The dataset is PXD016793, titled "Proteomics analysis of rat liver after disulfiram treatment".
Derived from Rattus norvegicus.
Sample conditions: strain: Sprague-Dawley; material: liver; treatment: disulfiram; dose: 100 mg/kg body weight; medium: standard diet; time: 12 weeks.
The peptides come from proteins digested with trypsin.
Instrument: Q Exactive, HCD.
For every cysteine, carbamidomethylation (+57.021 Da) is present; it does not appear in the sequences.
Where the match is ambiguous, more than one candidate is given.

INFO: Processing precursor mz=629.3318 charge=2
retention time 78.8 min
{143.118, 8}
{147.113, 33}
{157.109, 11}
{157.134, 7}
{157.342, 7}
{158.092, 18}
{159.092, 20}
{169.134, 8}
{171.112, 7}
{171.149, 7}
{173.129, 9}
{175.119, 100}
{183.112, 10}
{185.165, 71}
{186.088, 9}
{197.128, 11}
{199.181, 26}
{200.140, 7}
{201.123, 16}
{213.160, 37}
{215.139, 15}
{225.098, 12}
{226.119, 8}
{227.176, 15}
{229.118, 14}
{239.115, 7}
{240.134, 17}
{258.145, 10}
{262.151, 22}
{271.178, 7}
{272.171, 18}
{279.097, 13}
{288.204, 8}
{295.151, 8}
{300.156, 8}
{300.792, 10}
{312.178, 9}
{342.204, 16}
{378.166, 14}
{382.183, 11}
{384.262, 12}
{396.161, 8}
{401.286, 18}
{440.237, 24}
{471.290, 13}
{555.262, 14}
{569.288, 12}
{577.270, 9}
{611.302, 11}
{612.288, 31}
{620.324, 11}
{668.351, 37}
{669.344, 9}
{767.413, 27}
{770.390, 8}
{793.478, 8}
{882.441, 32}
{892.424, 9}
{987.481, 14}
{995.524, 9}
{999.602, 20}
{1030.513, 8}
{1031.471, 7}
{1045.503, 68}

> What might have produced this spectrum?
LVYDVLDQHR (near certain)

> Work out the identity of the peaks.
y1-H2O+ at 157.11 | y1-NH3+ at 158.09 | y1+ at 175.12 | a2+ at 185.17 | LD-CO internal at 201.12 | b2+ at 213.16 | LD internal at 229.12 | YD internal at 279.10 | y2-NH3+ at 295.15 | y2+ at 312.18 | VYD internal at 378.17 | y3+ at 440.24 | y4+ at 555.26 | prec-H2O++ at 620.32 | y5+ at 668.35 | y6+ at 767.41 | y7+ at 882.44 | y8+ at 1045.50